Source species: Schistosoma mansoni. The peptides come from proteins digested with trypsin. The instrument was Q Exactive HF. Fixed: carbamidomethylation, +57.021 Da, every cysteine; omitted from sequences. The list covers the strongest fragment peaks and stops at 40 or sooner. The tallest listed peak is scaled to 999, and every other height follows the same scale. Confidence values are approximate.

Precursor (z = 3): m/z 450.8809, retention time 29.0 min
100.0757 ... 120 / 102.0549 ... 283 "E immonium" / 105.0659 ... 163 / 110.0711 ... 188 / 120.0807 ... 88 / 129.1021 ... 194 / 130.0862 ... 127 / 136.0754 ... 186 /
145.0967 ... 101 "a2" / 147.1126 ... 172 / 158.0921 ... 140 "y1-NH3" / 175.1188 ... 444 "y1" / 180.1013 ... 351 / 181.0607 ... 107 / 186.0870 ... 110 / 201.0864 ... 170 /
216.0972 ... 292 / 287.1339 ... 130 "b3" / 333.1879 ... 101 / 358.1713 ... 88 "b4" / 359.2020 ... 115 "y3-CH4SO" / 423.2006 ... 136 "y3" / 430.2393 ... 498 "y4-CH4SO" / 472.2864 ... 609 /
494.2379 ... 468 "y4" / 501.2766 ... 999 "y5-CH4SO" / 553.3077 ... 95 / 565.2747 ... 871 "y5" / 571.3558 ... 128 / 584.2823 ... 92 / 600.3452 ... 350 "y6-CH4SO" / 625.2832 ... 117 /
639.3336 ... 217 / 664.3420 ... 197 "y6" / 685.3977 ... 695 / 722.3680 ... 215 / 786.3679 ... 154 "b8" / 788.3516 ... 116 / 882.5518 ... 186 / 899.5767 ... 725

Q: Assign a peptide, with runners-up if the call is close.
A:
- ATNAEAEVAAM[+15.9949]TR (0.99)

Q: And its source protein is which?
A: Tropomyosin-1 (P42637), residues 78 to 90; number of other genes with the same peptide: 1.

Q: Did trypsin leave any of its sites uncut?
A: None.

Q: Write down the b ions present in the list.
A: b3, b4 and b8.